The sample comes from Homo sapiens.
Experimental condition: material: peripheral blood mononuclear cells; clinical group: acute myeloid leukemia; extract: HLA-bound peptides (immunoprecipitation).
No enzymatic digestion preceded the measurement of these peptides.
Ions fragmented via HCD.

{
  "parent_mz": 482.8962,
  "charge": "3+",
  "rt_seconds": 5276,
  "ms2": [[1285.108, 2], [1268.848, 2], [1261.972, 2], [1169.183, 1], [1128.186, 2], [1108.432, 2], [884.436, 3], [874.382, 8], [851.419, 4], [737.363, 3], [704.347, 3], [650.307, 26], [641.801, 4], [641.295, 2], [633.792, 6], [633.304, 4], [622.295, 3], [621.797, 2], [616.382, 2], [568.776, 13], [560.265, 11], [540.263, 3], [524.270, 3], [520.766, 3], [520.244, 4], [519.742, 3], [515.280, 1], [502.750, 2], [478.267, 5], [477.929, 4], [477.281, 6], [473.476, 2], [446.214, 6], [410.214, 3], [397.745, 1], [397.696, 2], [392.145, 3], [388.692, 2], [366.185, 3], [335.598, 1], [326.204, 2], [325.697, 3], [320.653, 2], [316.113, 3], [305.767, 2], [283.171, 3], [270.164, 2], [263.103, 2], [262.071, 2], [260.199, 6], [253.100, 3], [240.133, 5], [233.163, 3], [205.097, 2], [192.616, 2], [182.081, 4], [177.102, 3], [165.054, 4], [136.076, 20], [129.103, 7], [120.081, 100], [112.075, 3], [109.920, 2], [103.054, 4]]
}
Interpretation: FGSDRFGRDLNY, probability 99%
Modifications: none
Chemical formula: C64H91N19O20
Calculated monoisotopic mass: 1445.6688 Da
Precursor mass error: -1.4 ppm
Explained intensity: 53%
Measured neutral mass: 1445.667 Da
Stretches of unproven order: S3-D4, G7-D9, L10-N11
Fragment assignments: 182.081 -> y(1), 737.363 -> y(6), 884.436 -> y(7), 520.766 -> y(8)++, 621.797 -> y(10)++, 650.307 -> y(11)++, 205.097 -> b(2), 519.742 -> b(9)++, 633.304 -> b(11)++, 641.295 -> y(11)-H2O++, 641.801 -> y(11)-NH3++, 177.102 -> a(2), 120.081 -> imm. F, 136.076 -> imm. Y, 520.244 -> b(9)++ 13C, 622.295 -> y(10)++ 13C